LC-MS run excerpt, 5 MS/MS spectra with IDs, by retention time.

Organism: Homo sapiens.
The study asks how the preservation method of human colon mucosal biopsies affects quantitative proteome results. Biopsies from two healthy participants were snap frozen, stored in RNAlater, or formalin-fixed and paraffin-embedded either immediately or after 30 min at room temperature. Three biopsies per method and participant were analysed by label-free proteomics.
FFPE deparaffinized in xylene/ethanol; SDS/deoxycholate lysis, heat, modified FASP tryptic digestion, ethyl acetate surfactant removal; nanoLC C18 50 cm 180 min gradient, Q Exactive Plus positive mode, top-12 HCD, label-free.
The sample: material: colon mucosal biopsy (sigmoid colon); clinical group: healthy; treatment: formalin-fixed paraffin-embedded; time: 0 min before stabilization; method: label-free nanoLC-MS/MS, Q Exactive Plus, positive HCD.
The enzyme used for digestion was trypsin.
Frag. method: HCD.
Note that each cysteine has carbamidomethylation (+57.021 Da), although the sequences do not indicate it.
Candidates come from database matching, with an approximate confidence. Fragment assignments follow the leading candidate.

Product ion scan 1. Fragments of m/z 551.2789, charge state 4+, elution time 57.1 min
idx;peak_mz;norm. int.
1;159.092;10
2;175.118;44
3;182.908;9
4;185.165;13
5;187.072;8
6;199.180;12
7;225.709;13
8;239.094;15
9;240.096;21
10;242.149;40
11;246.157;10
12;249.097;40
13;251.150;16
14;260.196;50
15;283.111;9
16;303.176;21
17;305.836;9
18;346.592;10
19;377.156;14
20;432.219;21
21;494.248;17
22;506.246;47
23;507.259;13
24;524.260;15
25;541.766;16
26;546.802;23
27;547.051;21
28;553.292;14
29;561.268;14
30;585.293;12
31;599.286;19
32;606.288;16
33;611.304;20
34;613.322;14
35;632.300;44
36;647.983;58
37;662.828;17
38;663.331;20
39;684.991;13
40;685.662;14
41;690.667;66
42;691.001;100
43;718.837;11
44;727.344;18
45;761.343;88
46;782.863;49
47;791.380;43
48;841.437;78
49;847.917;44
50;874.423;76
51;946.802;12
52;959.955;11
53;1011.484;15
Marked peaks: 175.118 -> y(1), 246.157 -> y(2), 303.176 -> y(3), 432.219 -> y(4), 561.268 -> y(5), 632.300 -> y(6), 761.343 -> y(7), 874.423 -> y(8), 1011.484 -> y(9), 506.246 -> y(9)(2+), 541.766 -> y(10)(2+), 606.288 -> y(11)(2+), 662.828 -> y(12)(2+), 727.344 -> y(13)(2+), 791.380 -> y(14)(2+), 847.917 -> y(15)(2+), 611.304 -> y(16)(3+), 242.149 -> b(2), 507.259 -> b(4), 718.837 -> y(13)-NH3(2+), 782.863 -> y(14)-NH3(2+), 187.072 -> int EG, 251.150 -> int HI, 663.331 -> y(12)(2+)+i
Peptide call: LQQHIQELEAHLEAEEGAR as its M+1 isotope
Confidence: 90%
Modified residues: none
Chemical formula: C93H149N29O33
Protein match: Myosin-14 (MYH14, Q7Z406)
Precursor neutral mass: 2201.086 Da (M+1 peak)

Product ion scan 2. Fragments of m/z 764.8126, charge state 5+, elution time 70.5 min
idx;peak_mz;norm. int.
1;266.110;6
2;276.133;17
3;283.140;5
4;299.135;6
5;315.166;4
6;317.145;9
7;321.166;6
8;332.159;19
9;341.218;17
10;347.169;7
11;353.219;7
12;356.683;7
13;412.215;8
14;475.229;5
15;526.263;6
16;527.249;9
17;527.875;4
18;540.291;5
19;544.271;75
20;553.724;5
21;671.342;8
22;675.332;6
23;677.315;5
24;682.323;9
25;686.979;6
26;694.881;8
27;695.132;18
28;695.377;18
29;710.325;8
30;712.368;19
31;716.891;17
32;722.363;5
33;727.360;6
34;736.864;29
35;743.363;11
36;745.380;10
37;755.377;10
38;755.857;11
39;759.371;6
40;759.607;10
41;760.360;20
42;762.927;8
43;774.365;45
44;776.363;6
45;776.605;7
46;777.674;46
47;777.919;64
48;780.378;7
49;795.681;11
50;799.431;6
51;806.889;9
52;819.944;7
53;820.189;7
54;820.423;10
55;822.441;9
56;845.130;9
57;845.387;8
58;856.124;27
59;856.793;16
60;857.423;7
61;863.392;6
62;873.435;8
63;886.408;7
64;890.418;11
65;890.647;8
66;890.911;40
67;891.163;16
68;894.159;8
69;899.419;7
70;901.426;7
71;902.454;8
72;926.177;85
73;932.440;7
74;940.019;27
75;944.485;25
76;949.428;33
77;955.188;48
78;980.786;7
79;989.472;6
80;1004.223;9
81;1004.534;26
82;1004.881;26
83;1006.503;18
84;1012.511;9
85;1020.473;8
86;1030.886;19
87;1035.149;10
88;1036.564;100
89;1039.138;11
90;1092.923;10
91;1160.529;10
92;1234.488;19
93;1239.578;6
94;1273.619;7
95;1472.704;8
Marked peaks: 762.927 -> y(13)(2+), 940.019 -> y(16)(2+), 822.441 -> y(21)(3+), 856.124 -> y(22)(3+), 926.177 -> y(24)(3+), 955.188 -> y(25)(3+), 1004.223 -> y(26)(3+), 1036.564 -> y(27)(3+), 317.145 -> b(3), 544.271 -> b(5), 712.368 -> b(7), 299.135 -> b(3)-H2O, 412.215 -> b(4)-H2O, 526.263 -> b(5)-H2O, 527.249 -> b(5)-NH3, 283.140 -> int NPA, 315.166 -> int SLN, 332.159 -> int PFS
Peptide call: TQSLNPAPFSPLTAQQMKPEKPSTLQRPQETVIR as its M+1 isotope
Confidence: 90%
Modified residues: none
Chemical formula: C167H276N48O52S
Protein match: Afadin (AFDN, P55196)
Precursor neutral mass: 3819.027 Da (M+1 peak)

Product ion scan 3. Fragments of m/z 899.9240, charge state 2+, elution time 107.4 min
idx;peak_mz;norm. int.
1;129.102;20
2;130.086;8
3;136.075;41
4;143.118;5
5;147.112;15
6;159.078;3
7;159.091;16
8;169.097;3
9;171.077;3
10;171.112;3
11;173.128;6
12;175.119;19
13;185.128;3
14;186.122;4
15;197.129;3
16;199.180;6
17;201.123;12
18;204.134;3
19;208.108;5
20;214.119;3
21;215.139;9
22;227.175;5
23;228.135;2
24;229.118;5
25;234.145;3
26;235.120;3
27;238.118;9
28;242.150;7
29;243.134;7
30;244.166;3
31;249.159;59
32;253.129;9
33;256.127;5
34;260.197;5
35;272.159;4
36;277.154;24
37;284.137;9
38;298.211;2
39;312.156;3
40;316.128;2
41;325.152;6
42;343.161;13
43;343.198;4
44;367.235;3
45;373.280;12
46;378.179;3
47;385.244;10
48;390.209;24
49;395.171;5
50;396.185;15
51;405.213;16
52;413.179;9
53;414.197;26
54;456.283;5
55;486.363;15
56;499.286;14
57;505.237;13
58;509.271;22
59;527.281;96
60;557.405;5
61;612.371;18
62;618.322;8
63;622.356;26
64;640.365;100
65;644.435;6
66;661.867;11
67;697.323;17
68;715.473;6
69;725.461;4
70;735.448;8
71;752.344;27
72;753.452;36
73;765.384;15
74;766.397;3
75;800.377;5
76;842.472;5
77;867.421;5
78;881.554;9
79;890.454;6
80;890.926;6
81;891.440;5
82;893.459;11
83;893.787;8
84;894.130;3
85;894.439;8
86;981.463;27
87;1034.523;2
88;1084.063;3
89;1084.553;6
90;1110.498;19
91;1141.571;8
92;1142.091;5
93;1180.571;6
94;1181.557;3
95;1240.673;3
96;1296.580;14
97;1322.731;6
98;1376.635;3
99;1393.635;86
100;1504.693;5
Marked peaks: 175.119 -> y(1), 390.209 -> y(3), 505.237 -> y(4), 618.322 -> y(5), 765.384 -> y(6), 894.439 -> y(7), 981.463 -> y(8), 1110.498 -> y(9), 1296.580 -> y(10), 1393.635 -> y(11), 697.323 -> y(11)(2+), 277.154 -> b(2), 405.213 -> b(3), 752.344 -> y(12)-H2O(2+), 249.159 -> a(2), 395.171 -> int PWE-H2O, 413.179 -> int PWE, 136.075 -> Y immonium, 159.091 -> W immonium
Peptide call: YIQPWESEFIDSQR as its M+1 isotope
Confidence: 90%
Modified residues: none
Chemical formula: C82H116N20O26
Protein match: Pre-mRNA-processing-splicing factor 8 (PRPF8, Q6P2Q9)
Precursor neutral mass: 1797.833 Da (M+1 peak)

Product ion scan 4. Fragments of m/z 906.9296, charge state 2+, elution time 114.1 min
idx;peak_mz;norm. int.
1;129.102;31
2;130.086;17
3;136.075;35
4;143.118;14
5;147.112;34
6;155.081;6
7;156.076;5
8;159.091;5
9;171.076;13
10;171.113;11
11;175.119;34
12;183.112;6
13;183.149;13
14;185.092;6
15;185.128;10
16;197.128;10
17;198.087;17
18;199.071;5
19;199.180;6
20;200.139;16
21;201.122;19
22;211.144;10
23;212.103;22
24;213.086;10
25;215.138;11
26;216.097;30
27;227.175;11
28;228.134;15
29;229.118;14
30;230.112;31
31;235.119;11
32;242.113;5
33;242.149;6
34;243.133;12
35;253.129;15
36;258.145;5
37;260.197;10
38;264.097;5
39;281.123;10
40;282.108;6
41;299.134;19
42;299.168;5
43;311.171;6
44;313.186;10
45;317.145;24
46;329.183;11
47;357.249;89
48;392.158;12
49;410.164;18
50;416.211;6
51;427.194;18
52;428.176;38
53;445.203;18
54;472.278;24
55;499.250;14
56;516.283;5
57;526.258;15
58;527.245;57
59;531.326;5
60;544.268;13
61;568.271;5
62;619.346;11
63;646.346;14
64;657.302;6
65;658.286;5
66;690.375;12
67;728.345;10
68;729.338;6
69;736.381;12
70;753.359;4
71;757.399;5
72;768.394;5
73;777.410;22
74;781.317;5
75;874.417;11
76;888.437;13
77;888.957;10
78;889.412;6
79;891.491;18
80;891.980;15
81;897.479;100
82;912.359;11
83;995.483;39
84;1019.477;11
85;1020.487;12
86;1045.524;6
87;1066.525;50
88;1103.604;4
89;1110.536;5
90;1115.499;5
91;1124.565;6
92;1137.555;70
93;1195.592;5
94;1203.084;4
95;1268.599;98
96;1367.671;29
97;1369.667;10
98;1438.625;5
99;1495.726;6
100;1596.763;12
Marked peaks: 147.112 -> y(1), 260.197 -> y(2), 357.249 -> y(3), 472.278 -> y(4), 619.346 -> y(5), 690.375 -> y(6), 777.410 -> y(7), 995.483 -> y(9), 1066.525 -> y(10), 1137.555 -> y(11), 1268.599 -> y(12), 1367.671 -> y(13), 1495.726 -> y(14), 1596.763 -> y(15), 216.097 -> b(2), 317.145 -> b(3), 445.203 -> b(4), 544.268 -> b(5), 129.102 -> y(1)-H2O, 130.086 -> y(1)-NH3, 198.087 -> b(2)-H2O, 199.071 -> b(2)-NH3, 299.134 -> b(3)-H2O, 427.194 -> b(4)-H2O, 428.176 -> b(4)-NH3, 526.258 -> b(5)-H2O, 527.245 -> b(5)-NH3, 657.302 -> b(6)-H2O, 658.286 -> b(6)-NH3, 728.345 -> b(7)-H2O, 183.149 -> int PL-CO, 185.092 -> int DP-CO, 200.139 -> int QV-CO, 211.144 -> int PL, 212.103 -> int TQ-H2O, 213.086 -> int DP, 228.134 -> int QV, 230.112 -> int TQ, 311.171 -> int TQV-H2O, 329.183 -> int TQV, 416.211 -> int STQV
Peptide call: QSTQVMAASMSAFDPLK as its M+1 isotope
Confidence: 90%
Modified residues: none
Chemical formula: C77H126N20O26S2
Protein match: Protein TFG (TFG, Q92734)
Precursor neutral mass: 1811.845 Da (M+1 peak)

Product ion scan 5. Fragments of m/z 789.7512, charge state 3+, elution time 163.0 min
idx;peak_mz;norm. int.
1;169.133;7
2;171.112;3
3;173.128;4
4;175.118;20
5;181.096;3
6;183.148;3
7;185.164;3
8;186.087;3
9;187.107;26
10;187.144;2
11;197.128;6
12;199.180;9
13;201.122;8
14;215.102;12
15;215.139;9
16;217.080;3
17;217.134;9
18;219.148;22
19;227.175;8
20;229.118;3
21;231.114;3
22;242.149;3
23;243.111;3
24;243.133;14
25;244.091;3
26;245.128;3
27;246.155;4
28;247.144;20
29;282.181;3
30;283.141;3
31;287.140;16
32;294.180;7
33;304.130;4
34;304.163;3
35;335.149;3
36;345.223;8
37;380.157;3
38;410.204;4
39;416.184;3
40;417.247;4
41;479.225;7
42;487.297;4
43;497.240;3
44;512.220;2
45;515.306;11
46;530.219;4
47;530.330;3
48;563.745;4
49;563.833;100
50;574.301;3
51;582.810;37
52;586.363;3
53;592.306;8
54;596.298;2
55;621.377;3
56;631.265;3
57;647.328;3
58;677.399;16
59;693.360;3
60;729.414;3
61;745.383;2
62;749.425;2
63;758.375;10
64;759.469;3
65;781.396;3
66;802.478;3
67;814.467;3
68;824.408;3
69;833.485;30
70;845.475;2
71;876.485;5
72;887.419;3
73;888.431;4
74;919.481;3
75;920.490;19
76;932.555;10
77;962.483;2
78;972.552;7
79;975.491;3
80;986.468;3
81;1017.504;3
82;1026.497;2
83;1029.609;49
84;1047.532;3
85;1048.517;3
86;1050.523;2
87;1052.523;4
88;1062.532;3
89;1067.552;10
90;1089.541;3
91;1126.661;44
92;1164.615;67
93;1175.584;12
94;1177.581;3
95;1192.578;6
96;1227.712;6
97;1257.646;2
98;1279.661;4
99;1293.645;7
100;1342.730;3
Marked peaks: 175.118 -> y(1), 304.163 -> y(2), 417.247 -> y(3), 530.330 -> y(4), 677.399 -> y(5), 833.485 -> y(7), 932.555 -> y(8), 1029.609 -> y(9), 515.306 -> y(9)(2+), 1126.661 -> y(10), 563.833 -> y(10)(2+), 1227.712 -> y(11), 1342.730 -> y(12), 247.144 -> b(2), 410.204 -> b(3), 497.240 -> b(4), 287.140 -> y(2)-NH3, 479.225 -> b(4)-H2O, 592.306 -> b(5)-H2O, 693.360 -> b(6)-H2O, 219.148 -> a(2), 169.133 -> int PV-CO, 173.128 -> int SI-CO, 186.087 -> int GQ, 187.144 -> int IT-CO, 197.128 -> int PV, 199.180 -> int II-CO, 201.122 -> int SI, 215.139 -> int IT, 217.080 -> int DT, 227.175 -> int II, 243.111 -> int GQG, 243.133 -> int IE, 244.091 -> int GAD, 294.180 -> int PPV
Peptide call: VFYSITGQGADTPPVGVFIIER as its M+1 isotope
Confidence: 90%
Modified residues: none
Chemical formula: C110H168N26O32
Protein match: Cadherin-1 (CDH1, P12830)
Precursor neutral mass: 2366.232 Da (M+1 peak)